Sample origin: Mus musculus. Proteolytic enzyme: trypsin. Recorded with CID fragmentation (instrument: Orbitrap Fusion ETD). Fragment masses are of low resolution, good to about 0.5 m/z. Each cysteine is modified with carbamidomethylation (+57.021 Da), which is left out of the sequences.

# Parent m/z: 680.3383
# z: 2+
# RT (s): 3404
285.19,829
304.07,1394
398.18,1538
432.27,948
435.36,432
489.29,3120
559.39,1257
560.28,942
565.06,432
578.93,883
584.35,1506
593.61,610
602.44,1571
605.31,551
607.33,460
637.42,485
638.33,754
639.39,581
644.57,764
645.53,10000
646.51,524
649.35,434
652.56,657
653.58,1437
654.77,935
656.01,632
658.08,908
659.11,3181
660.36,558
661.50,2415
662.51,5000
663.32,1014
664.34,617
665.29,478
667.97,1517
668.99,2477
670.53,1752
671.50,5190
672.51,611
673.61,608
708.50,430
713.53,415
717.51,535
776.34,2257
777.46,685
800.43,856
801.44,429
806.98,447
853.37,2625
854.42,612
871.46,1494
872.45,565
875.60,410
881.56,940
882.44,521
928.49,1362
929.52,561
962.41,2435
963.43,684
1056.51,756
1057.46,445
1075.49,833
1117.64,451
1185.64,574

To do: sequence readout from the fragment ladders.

The precursor at m/z 680.3383 with charge 2+ has a neutral mass of 1358.662 Da.

With water plus a proton (19.018) as the starting point, the y ladder from the C-terminus reads:
y2 304.07: +285.05 = possibly E + R, or V + W (order not shown)
y3 432.27: +128.20 = K/Q
y4 489.29: +57.02 = G
y5 560.28: +70.99 = A
y6 661.50: +101.22 = T
y7 776.34: +114.84 = D
y8 962.41: +186.07 = W
The last y ion falls 397.26 short of MH+, which corresponds to an open gap

Stepping through the b ions from the N-terminus, beginning from a proton (1.007):
b 398.18: +397.17 = an open gap
b 584.35: +186.17 = W
b 800.43: +216.08 = possibly D + T, or E + S (order not shown)
b 871.46: +71.03 = A
b 928.49: +57.03 = G
b 1056.51: +128.02 = K/Q
b 1185.64: +129.13 = E
MH+ - H2O - last b ion: 156.02 = R

Combined: {397.17}WDTAG(K/Q)ER. These steps give only the mass of each gap.

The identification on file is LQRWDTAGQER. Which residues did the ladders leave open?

397.17 Da is LQR, whose residues add up to 397.244.
Its calculated mass is 1358.669 Da, and the precursor gives 1358.662.

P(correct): 0.90
Peak annotations: 304.07 (y2) | 398.18 (b3) | 432.27 (y3) | 489.29 (y4) | 560.28 (y5) | 584.35 (b4) | 661.50 (y6) | 671.50 (prec-H2O 2+) | 776.34 (y7) | 777.46 (y7 isotope) | 800.43 (b6) | 801.44 (b6 isotope) | 853.37 (b7-H2O) | 871.46 (b7) | 872.45 (b7 isotope) | 928.49 (b8) | 929.52 (b8 isotope) | 962.41 (y8) | 963.43 (y8 isotope) | 1056.51 (b9) | 1057.46 (b9 isotope) | 1185.64 (b10)